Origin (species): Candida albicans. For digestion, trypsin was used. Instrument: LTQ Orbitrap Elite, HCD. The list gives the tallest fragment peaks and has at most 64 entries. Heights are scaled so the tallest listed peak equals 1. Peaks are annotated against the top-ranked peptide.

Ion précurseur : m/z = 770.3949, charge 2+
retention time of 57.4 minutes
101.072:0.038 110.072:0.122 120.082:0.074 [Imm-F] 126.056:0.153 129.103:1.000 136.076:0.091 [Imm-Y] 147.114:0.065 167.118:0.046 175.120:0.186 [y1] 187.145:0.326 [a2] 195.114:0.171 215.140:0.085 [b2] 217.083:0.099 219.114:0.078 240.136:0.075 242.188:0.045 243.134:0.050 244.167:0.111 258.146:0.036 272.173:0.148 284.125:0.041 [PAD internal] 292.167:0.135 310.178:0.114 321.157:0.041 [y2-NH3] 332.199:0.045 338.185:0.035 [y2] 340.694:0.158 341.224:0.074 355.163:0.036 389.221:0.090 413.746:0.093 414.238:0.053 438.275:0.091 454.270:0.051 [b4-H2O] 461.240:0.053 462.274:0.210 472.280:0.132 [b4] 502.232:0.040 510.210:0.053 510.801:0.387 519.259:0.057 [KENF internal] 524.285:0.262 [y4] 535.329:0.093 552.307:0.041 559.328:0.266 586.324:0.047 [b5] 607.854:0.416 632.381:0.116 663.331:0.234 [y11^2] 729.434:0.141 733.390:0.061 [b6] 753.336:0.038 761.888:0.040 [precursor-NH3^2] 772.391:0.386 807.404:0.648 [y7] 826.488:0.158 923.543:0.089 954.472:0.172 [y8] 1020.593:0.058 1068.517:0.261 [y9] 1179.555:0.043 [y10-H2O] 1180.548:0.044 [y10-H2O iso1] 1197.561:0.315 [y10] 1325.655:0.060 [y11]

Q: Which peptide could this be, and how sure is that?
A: TLKENFPADSVYR (0.99)

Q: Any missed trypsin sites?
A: 1, located after K3.

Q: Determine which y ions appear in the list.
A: y1, y2, y4, y7, y8, y9, y10 and y11.

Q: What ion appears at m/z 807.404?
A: The ion observed at m/z 807.404 is y7. It represents the last 7 residues (PADSVYR), charge 1+.